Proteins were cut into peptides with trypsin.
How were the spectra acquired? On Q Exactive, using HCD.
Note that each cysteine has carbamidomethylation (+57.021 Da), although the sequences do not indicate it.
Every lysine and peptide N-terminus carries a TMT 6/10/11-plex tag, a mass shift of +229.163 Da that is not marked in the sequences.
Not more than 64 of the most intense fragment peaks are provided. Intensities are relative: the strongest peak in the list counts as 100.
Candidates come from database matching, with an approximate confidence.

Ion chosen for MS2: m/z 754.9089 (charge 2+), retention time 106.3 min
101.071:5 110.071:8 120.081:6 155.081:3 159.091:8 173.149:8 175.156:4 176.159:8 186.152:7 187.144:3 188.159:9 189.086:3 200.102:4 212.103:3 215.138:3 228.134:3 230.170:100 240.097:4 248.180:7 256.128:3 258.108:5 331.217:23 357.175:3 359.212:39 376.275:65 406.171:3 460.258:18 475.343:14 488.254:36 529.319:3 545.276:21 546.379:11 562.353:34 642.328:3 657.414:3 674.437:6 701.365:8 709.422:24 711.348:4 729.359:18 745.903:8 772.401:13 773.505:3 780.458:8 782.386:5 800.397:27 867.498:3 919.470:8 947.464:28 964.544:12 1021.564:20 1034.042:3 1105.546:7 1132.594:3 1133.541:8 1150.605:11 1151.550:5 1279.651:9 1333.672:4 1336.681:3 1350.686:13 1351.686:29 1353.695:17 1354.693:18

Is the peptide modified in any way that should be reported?
No, there is none to report.

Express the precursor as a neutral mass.
A neutral mass of 1507.803 Da follows from (m/z − 1.00728) × 2.

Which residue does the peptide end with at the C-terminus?
Lysine (K)

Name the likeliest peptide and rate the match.
1) EEGPSAFWK (prob. 99%)

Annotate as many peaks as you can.
y1 +K = 376.275, y2 +W = 562.353, y3 +F = 709.422, y4 +A = 780.458, y5 +S = 867.498, y6 +P = 964.544, y7 +G = 1021.564, y8 +E = 1150.605, b1 +E = 359.212, b2 +E = 488.254, b3 +G = 545.276, b4 +P = 642.328, b5 +S = 729.359, b6 +A = 800.397, b7 +F = 947.464, b8 +W = 1133.541, y8-18 = 1132.594, b5-18 = 711.348, b6-18 = 782.386, a1 = 331.217, a2 = 460.258, a5 = 701.365, a6 = 772.401, a7 = 919.470, a8 = 1105.546, p-18^2+ = 745.903, int. GP = 155.081, int. PSA = 256.128, immonium F = 120.081, immonium W = 159.091, intact tag = 230.170

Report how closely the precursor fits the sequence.
theoretical_mz=754.9111; error=-2.9 ppm.

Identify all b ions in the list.
b1, b2, b3, b4, b5, b6, b7 and b8.

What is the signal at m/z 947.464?
What appears at m/z 947.464 is b7, namely the first 7 residues (EEGPSAF), charge 1+.

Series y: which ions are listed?
y1, y2, y3, y4, y5, y6, y7 and y8.